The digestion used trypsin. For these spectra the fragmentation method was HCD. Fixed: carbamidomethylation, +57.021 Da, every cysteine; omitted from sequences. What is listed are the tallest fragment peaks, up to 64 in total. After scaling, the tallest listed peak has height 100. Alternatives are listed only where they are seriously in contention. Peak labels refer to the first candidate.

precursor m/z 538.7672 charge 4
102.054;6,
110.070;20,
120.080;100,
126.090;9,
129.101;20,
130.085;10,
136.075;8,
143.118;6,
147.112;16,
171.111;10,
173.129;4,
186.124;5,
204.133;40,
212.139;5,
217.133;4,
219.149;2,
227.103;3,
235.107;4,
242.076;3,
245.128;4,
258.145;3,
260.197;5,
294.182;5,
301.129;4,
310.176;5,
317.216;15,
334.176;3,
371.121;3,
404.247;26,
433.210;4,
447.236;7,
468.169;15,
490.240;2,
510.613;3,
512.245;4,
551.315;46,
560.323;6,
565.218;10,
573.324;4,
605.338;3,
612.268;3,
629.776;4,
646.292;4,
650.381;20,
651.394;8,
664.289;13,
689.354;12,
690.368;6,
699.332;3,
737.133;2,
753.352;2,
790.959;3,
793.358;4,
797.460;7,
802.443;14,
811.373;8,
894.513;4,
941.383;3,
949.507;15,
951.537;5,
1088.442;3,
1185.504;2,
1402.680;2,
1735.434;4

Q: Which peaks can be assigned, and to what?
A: 147.112 [y1], 204.133 [y2], 317.216 [y3], 404.247 [y4], 551.315 [y5], 650.381 [y6], 171.111 [b1], 433.210 [b3], 629.776 [b10++], 129.101 [y1-H2O], 130.085 [y1-NH3], 186.124 [y2-H2O], 143.118 [a1], 217.133 [internal-PF-CO], 227.103 [internal-EP], 235.107 [internal-FS], 245.128 [internal-PF], 258.145 [internal-SLG], 334.176 [internal-VFS], 102.054 [Imm-E], 110.070 [Imm-H], 120.080 [Imm-F]

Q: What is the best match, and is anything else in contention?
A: [Acetyl]-KFDSSHDRNEPFVFSLGK (99%)

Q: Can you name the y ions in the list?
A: y1, y2, y3, y4, y5 and y6.

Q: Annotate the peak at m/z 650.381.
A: The ion y6 accounts for m/z 650.381: the last 6 residues (VFSLGK), charge 1+.